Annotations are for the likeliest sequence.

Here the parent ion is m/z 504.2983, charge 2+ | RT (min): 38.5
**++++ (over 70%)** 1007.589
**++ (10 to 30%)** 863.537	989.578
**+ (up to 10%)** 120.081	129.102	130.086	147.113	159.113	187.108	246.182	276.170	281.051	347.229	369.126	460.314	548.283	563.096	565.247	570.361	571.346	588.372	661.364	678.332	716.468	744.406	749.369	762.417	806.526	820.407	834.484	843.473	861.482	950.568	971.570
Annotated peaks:
147.113 → y1
246.182 → y2
347.229 → y3
460.314 → y4
588.372 → y5
716.468 → y6
863.537 → y7
950.568 → y8
548.283 → b5
661.364 → b6
762.417 → b7
861.482 → b8
129.102 → y1-H2O
130.086 → y1-NH3
570.361 → y5-H2O
571.346 → y5-NH3
744.406 → b7-H2O
843.473 → b8-H2O
1007.589 → parent
120.081 → immonium F
Peptide: GSFKQLTVK, firm, 99%
Monoisotopic mass: 1006.5811 Da
Share of listed intensity explained: 75%
Bonds covered: 8 of 8
Residues whose order the peaks leave open: none

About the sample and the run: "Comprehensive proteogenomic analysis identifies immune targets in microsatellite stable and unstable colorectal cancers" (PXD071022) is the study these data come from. Source species: Homo sapiens. Sample details: material: primary tumor tissue (colon); clinical group: colorectal adenocarcinoma; extract: HLA class I peptides (W6/32 immunoprecipitation). Protease: none. Run on Orbitrap Ascend.